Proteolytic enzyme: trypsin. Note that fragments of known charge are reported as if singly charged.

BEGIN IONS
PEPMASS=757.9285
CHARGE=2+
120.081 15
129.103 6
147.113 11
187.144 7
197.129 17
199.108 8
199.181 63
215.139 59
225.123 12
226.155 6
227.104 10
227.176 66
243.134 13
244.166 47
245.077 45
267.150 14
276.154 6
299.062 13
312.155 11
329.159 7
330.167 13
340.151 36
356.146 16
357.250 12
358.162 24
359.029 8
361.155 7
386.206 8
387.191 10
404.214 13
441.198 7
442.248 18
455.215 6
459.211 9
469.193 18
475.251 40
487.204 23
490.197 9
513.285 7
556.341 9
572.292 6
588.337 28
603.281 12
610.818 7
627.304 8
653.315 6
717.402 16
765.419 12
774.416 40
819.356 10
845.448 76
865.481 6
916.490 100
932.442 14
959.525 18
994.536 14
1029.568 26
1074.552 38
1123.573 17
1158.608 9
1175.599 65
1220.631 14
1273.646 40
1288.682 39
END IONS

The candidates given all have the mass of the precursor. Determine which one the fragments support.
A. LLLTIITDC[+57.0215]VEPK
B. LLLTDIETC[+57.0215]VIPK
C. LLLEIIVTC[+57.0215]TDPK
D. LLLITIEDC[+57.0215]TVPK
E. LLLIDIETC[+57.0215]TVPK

The answer is LLLTDIETC[+57.0215]VIPK, option B.

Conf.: high
Interpreted peaks: b2 at 227.176, y10 at 1175.599, a2 at 199.181, y2 at 244.166, y11 at 1288.682, y9 at 1074.552, int. DIE-H2O at 340.151, int. DIE at 358.162, y8 at 959.525, y6 at 717.402, int. LTD at 330.167, y3 at 357.250, int. LTD-H2O at 312.155, y1 at 147.113, b10 at 1158.608, int. TDIE at 459.211, int. ETC[+57.0215]V at 490.197, int. TC[+57.0215]V at 361.155, y1-H2O at 129.103, y2-H2O at 226.155